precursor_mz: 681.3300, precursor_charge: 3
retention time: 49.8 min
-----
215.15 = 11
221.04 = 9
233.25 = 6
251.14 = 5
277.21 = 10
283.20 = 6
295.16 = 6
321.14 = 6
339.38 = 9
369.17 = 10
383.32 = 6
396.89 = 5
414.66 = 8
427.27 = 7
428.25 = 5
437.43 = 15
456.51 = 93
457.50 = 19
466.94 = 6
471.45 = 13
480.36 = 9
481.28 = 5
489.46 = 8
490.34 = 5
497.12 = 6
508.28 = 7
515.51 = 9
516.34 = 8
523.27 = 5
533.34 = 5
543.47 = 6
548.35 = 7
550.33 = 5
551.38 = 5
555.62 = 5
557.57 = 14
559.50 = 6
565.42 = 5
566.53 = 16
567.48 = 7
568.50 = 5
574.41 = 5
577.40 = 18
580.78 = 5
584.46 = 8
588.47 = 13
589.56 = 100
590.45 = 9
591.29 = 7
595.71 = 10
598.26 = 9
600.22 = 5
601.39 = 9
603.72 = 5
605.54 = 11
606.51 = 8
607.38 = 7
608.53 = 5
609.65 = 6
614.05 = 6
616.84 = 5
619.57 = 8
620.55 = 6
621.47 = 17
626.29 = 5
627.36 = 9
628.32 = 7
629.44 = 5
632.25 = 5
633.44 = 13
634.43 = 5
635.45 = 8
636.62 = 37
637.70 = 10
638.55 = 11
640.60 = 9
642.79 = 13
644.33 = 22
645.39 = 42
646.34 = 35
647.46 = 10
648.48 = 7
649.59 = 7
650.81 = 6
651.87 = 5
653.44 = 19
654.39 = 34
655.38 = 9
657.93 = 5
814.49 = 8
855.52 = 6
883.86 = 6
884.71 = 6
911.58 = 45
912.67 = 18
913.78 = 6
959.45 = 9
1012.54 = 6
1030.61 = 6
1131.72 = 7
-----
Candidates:
- EEPPS(ph)PIEATPPQSLLEK (90%)
Modifications: phosphorylation on S5
Elemental formula: C87H141N20O34P
Precursor error: +1.2 ppm
Matched intensity: 29%
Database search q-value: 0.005
Stretches of unproven order: E1-E8, P12-Q13, S14-K18
Ion assignments:
589.56  y5
814.49  y7
911.58  y8
456.51  y8(2+)
1012.54  y9
959.45  b8
566.53  b10(2+)
654.39  b12-H2O(2+) or y12-H2O(2+)
590.45  y5+i
912.67  y8+i

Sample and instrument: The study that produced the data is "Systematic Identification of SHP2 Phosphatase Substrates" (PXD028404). Sample origin: Homo sapiens. Sample details: strain: HEK293 SHP2 knockout; material: cells; genotype: SHP2 C459S/D425A substrate-trapping mutant; treatment: EGF; extract: global, PT66 phosphotyrosine antibody and PolyMAC enrichment. Digestion protease: trypsin. The spectra come from LTQ Orbitrap Velos, and fragmentation was by CID. Fragment masses are of low resolution, good to about 0.5 m/z.